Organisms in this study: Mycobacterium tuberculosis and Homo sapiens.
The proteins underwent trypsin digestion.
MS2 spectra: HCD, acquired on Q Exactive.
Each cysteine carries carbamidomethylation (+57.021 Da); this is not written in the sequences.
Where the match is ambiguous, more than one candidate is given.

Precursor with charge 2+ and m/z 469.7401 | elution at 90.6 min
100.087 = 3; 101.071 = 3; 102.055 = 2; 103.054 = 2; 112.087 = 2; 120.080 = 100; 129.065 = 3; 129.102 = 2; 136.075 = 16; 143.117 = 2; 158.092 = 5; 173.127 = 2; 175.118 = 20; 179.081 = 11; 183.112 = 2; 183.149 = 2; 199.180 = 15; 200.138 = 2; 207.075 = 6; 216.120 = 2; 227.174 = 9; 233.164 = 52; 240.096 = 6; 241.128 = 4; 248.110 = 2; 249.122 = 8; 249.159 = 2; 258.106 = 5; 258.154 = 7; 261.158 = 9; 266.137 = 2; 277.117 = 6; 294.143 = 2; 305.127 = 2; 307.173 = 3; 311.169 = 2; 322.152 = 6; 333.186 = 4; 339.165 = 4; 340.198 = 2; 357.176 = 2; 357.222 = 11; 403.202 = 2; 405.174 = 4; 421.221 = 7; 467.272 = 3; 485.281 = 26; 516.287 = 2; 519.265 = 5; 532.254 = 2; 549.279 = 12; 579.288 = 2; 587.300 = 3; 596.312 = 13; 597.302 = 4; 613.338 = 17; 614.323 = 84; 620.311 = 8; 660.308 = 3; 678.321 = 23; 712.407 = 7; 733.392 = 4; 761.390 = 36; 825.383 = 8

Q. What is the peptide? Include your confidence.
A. LFEQVM(+15.99)R
Confidence: almost certain, 99%
Other contenders: none in contention

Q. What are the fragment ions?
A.
* 101.071 = immonium Q
* 102.055 = immonium E
* 112.087 = immonium R-NH3
* 120.080 = immonium F
* 158.092 = y1-NH3
* 175.118 = y1
* 233.164 = a2
* 258.154 = y2-CH4SO
* 261.158 = b2
* 305.127 = y2-NH3
* 322.152 = y2
* 339.165 = int(EQV-H2O)
* 357.176 = int(EQV)
* 357.222 = y3-CH4SO
* 405.174 = int(FEQ)
* 421.221 = y3
* 485.281 = y4-CH4SO
* 532.254 = y4-NH3
* 549.279 = y4
* 614.323 = y5-CH4SO
* 660.308 = y5-H2O
* 678.321 = y5
* 761.390 = y6-CH4SO
* 825.383 = y6

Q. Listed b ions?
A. b2.